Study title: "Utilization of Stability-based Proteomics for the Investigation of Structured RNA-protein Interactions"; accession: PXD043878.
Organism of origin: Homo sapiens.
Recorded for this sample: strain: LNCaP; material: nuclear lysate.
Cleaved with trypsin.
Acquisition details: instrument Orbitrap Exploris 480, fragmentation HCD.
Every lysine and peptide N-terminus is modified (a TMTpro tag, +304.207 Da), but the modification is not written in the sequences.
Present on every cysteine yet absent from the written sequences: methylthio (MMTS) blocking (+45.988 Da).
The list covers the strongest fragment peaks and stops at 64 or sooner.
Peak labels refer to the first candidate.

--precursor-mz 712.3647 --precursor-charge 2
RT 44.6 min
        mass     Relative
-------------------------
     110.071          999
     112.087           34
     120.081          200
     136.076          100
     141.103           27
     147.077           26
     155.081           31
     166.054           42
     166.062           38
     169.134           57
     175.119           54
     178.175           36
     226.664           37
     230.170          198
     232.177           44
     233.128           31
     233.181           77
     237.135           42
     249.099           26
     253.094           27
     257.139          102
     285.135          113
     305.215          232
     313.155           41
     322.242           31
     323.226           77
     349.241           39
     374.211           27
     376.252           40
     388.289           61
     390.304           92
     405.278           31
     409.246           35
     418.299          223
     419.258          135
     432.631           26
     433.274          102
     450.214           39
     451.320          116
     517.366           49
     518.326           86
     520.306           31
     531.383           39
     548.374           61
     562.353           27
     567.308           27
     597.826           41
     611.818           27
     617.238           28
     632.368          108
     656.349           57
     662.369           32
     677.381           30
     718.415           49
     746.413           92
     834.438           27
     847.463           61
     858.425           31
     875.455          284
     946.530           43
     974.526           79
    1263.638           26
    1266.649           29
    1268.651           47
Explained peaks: 110.07 = immonium H | 875.46 = b5 | 305.22 = cleaved tag | 120.08 = immonium F | 419.26 = b1 | 285.14 = int. HF | 632.37 = b3 | 257.14 = int. HF-CO | 746.41 = b4 | 518.33 = b2 | 974.53 = b6 | 847.46 = a5 | 718.42 = a4 | 946.53 = a6 | 237.14 = int. VH | 313.16 = y2 | 450.21 = y3 | 858.43 = b5-NH3
Suggested sequence: NVNNEVHFF
Confidence: 99%
Modifications: only the fixed ones
Precursor error: -4.8 ppm
Intensity explained: 54%
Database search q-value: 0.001
Source protein: Eukaryotic translation initiation factor 2A (EIF2A, Q9BY44)
Protein positions: 145-153
Species: Homo sapiens
Residues whose order the peaks leave open: none